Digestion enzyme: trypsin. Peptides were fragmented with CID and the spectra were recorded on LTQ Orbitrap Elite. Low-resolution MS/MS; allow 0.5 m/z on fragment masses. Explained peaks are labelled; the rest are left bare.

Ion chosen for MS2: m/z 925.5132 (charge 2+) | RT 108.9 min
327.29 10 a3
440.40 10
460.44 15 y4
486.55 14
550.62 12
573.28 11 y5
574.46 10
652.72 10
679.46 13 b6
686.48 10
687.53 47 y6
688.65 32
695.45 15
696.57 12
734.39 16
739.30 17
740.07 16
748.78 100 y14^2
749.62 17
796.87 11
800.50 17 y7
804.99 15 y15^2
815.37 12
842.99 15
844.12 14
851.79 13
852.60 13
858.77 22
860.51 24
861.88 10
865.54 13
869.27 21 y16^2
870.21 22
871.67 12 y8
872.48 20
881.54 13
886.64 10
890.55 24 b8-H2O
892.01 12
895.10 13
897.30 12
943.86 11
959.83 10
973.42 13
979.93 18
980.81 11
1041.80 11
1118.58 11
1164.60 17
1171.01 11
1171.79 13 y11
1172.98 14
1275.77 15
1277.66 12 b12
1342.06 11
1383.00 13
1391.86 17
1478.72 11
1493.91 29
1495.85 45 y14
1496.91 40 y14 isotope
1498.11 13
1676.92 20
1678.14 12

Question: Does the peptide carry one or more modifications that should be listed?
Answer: Yes, list acetylation on the N-terminus.

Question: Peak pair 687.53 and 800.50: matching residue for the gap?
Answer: A residue mass of 113.08, that of leucine or isoleucine (L/I), matches the observed gap of 112.97.

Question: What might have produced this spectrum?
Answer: [Acetyl]-AQIPNLDNAALNLTALR
Estimated confidence: very high, 99%

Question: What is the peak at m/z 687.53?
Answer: Assignment for m/z 687.53: y6, i.e. the last 6 residues (NLTALR), charge 1+.

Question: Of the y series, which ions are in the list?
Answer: y4, y5, y6, y7, y8, y11, y14, y15 and y16.

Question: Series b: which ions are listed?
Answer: b6 and b12.

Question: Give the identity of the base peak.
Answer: mz=748.78; ion=y14^2; description=the last 14 residues (PNLDNAALNLTALR), charge 2+